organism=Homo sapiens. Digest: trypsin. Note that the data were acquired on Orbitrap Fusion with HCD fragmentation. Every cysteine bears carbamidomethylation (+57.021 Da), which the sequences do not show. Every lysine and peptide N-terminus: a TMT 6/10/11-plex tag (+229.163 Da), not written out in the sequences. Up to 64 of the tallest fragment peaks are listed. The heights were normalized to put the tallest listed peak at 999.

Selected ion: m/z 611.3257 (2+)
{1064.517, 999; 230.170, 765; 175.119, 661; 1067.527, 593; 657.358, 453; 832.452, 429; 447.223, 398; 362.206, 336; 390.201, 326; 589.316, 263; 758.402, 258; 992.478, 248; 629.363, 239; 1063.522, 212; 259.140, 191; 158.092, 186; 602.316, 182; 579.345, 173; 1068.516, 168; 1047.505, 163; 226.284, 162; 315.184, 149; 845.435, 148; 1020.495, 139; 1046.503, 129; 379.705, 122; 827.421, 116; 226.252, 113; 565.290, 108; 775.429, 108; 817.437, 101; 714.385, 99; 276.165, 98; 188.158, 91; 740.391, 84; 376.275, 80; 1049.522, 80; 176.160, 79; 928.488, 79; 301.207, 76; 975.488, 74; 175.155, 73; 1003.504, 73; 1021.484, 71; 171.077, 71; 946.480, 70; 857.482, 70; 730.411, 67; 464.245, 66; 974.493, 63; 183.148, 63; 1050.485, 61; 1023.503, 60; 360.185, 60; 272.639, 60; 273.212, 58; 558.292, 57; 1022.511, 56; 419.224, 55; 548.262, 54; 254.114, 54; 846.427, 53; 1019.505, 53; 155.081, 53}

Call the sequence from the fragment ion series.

With m/z 611.3257 and charge 2+, the precursor has a neutral mass of 1220.637 Da.

y ladder (C-terminus first), start = water + proton (19.018):
y1 175.119: +156.101 = R
y2 276.165: +101.046 = T
y4 464.245: +188.080 = possibly G + M, or S + T (order not shown)
y5 565.290: +101.045 = T
y7 775.429: +210.139 = possibly L/I + P (order not shown)
y8 832.452: +57.023 = G
Subtracting the last y ion from MH+: 389.19 = C(+57.02) with the terminal +229.16

b fragments, read from the N-terminus, starting with one proton (1.007):
b1 390.201: +389.194 = C(+57.02) with the terminal +229.16
b2 447.223: +57.022 = G
b4 657.358: +210.135 = possibly L/I + P (order not shown)
b5 758.402: +101.044 = T
b6 845.435: +87.033 = S
b7 946.480: +101.045 = T
Final b -> MH+ less water: 257.15 = possibly R + T (order not shown)

These steps get as far as CG{210.135}TSTTR, leaving the gaps open.

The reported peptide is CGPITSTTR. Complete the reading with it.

The gap of 210.135 is PI, calculated 210.137.
Peptide mass: 1220.639 Da (calculated).

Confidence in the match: 0.99
Matched peaks: [(155.08, "int. GP"), (158.09, "y1-NH3"), (175.12, "y1"), (230.17, "whole tag"), (259.14, "y2-NH3"), (276.17, "y2"), (360.19, "y3-NH3"), (362.21, "a1"), (379.71, "y7-NH3(2+)"), (390.20, "b1"), (419.22, "a2"), (447.22, "b2"), (464.25, "y4"), (548.26, "y5-NH3"), (565.29, "y5"), (602.32, "precursor-H2O(2+)"), (629.36, "a4"), (657.36, "b4"), (730.41, "a5"), (740.39, "b5-H2O"), (758.40, "b5"), (775.43, "y7"), (817.44, "a6"), (827.42, "b6-H2O"), (832.45, "y8"), (845.44, "b6"), (928.49, "b7-H2O"), (946.48, "b7")]